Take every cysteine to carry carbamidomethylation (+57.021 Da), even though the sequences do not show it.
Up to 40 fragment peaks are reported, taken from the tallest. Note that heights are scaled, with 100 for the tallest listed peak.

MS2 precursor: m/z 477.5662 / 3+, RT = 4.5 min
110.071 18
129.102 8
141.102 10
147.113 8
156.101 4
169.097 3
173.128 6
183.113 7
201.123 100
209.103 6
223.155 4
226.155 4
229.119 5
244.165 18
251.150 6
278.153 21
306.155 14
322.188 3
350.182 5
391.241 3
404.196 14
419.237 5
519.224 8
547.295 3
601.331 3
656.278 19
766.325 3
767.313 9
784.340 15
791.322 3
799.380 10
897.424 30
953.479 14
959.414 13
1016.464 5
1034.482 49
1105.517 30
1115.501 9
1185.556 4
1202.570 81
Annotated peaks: 147.113 is y1 | 244.165 is y2 | 404.196 is y3 | 519.224 is y4 | 656.278 is y5 | 784.340 is y6 | 897.424 is y7 | 1034.482 is y8 | 1105.517 is y9 | 1202.570 is y10 | 229.119 is b2 | 129.102 is y1-H2O | 226.155 is y2-H2O | 766.325 is y6-H2O | 767.313 is y6-NH3 | 1016.464 is y8-H2O | 1185.556 is y10-NH3 | 201.123 is a2 | 141.102 is int. PA-CO | 169.097 is int. PA | 209.103 is int. AH | 223.155 is int. HL-CO | 251.150 is int. HL | 306.155 is int. PAH | 322.188 is int. AHL | 419.237 is int. LPAH | 547.295 is int. PAHLQ | 110.071 is immonium H
Leading candidate: DLPAHLQHDCPK, probability 99%
Molecular formula: C61H95N19O19S | Calculated monoisotopic mass: 1429.6772 Da | Matched intensity: 83% | Bonds covered: 10 of 11 | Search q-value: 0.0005 | Measured neutral mass: 1429.677 Da

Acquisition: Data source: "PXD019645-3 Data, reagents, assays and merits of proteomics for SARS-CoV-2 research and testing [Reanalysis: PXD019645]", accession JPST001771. The protease here was trypsin. Spectrometer: Orbitrap Fusion Lumos.